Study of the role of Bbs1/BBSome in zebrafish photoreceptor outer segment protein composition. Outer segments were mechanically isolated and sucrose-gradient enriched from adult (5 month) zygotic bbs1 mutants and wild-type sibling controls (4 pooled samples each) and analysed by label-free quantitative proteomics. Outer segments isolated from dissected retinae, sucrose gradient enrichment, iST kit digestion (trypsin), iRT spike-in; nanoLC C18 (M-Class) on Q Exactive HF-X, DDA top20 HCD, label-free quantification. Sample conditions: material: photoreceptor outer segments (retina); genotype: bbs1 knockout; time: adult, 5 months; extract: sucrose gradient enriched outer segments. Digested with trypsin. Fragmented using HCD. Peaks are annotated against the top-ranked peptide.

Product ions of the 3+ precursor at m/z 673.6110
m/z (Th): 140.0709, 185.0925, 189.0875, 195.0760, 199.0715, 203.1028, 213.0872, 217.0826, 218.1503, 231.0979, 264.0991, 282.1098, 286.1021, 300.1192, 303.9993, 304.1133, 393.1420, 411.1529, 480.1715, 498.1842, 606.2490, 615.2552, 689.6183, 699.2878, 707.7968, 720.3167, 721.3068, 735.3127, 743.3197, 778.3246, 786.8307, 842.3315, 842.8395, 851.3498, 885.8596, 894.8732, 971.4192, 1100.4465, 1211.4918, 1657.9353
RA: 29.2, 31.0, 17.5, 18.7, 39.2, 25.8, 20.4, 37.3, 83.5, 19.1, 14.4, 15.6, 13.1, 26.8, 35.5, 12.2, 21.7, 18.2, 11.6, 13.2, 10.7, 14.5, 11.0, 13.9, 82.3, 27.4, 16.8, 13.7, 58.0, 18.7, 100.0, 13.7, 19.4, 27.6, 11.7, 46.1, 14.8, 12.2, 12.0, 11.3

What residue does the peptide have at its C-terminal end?
Residue: lysine (K).

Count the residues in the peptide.
19 residues long.

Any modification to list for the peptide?
No.

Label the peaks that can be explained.
y2 218.1503, y7 720.3167, y9 971.4192, y11^2 615.2552, y13^2 707.7968, y14^2 743.3197, y15^2 786.8307, y16^2 851.3498, y17^2 894.8732, b2 231.0979, y11-H2O 1211.4918, y11-H2O^2 606.2490, y13-NH3^2 699.2878, y15-NH3^2 778.3246, y16-NH3^2 842.8395, y17-H2O^2 885.8596, b2-H2O 213.0872, b3-H2O 300.1192, a2 203.1028, internal TS 189.0875, internal SE-H2O 199.0715, internal SE 217.0826, internal SES-H2O 286.1021, internal SES 304.1133

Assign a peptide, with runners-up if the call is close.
{"ETSESAANEENHSENGDAK": "99%"}

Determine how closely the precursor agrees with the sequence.
The theoretical value, m/z 673.6105, yields a relative error of +0.7 ppm.

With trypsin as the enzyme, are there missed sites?
None.

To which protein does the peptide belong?
High mobility group nucleosome-binding domain 6 (hmgn6, E7FFT5), residues 58 to 76.

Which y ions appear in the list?
y2, y7, y9, y11, y13, y14, y15, y16 and y17.